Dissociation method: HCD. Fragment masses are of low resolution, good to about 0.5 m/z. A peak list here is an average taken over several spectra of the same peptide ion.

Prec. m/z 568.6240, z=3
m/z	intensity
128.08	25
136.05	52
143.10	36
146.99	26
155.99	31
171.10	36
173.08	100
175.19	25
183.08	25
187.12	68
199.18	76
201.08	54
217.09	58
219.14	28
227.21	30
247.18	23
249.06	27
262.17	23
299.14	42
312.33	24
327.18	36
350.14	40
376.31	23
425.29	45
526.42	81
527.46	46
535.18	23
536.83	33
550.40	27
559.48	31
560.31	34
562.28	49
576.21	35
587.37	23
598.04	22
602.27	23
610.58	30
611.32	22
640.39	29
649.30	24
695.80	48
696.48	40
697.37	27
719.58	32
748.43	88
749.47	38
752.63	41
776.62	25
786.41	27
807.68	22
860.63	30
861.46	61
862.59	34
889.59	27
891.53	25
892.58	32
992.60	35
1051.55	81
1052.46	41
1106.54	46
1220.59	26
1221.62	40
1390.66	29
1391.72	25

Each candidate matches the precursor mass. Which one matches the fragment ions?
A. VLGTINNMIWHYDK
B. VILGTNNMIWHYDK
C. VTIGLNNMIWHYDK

C, which is VTIGLNNMIWHYDK. The matched b and y ions number 12 for A, 12 for B and 16 for C.

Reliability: 99%
What each peak is: 146.99 (y1) | 262.17 (y2) | 425.29 (y3) | 562.28 (y4) | 748.43 (y5) | 861.46 (y6) | 992.60 (y7) | 1106.54 (y8) | 1220.59 (y9) | 610.58 (y9 2+) | 1390.66 (y11) | 695.80 (y11 2+) | 752.63 (y12 2+) | 201.08 (b2) | 640.39 (b11 2+) | 183.08 (b2-H2O) | 173.08 (a2) | 602.27 (y9-NH3 2+ or y9-H2O 2+) | 136.05 (immonium Y) | 749.47 (y5 isotope) | 862.59 (y6 isotope) | 1391.72 (y11 isotope)